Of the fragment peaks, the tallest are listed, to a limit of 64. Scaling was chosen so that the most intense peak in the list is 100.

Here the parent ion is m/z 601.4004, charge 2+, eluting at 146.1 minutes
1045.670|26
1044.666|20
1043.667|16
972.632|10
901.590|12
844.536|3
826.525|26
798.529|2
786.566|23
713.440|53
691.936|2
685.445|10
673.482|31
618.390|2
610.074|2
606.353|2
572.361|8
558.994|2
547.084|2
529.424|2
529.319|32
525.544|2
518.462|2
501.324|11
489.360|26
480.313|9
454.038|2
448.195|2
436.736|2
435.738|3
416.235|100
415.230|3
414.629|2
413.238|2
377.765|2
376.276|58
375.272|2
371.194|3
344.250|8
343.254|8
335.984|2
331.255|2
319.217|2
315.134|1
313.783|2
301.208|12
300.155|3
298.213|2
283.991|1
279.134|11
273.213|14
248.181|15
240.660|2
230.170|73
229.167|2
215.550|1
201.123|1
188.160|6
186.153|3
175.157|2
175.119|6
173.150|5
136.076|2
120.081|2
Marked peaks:
376.28: y1 +K(+229.16)
489.36: y2 +I
673.48: y4 +AL
786.57: y5 +I
901.59: y6 +D
301.21: b1 +(+229.16)-A
416.24: b2 +D
529.32: b3 +I
713.44: b5 +AL
826.53: b6 +I
273.21: a1
501.32: a3
685.45: a5
798.53: a6
298.21: int. IAL
300.16: int. DIA
413.24: int. DIAL
230.17: cleaved tag
Assignment: (+229.16)-ADIALIK(+229.16) (prob. 45%) or (+229.16)-ADIAILK(+229.16) (prob. 25%) or (+229.16)-ADIALLK(+229.16) (prob. 25%)
The I/L forms fit the peaks equally well.
Neutral mass: 1200.786 Da

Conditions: Sample species: Homo sapiens. Experimental condition: material: lung tissue; clinical group: never-smoker lung adenocarcinoma without EGFR or ALK alteration; extract: tryptic peptides, high-pH reversed-phase fraction, global proteome; fraction: 10. For digestion, trypsin was used. The peptide ions were fragmented by HCD; the mass spectrometer was Q Exactive.